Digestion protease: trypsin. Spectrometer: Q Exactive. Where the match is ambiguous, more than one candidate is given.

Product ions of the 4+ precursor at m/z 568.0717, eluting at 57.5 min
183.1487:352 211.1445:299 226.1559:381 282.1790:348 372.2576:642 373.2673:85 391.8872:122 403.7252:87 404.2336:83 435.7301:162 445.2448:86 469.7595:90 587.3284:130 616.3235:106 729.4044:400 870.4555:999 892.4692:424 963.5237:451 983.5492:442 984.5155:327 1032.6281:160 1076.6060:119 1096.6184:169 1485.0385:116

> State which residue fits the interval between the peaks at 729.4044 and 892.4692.
They sit 163.0648 apart, and that matches tyrosine (Y) (residue mass 163.0633).

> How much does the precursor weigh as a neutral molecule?
Evaluating 4 × (m/z − 1.00728) gives 2268.258 Da.

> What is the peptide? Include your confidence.
M[Oxidation]LRPLNELLPLAYIEDPKK - 0.99

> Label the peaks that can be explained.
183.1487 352 int(PL-CO)
211.1445 299 int(PL)
226.1559 381 int(PK)
282.1790 348 int(PLA)
372.2576 642 y3
373.2673 85 unknown
391.8872 122 y10 3+
403.7252 87 unknown
404.2336 83 unknown
435.7301 162 b7 2+
445.2448 86 int(PLAY)
469.7595 90 unknown
587.3284 130 y10 2+
616.3235 106 y5
729.4044 400 y6
870.4555 999 b7
892.4692 424 y7
963.5237 451 y8
983.5492 442 b8
984.5155 327 unknown
1032.6281 160 unknown
1076.6060 119 y9
1096.6184 169 b9
1485.0385 116 unknown

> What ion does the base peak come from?
Peak at m/z 870.4555, assigned b7: the first 7 residues (MLRPLNE), charge 1+.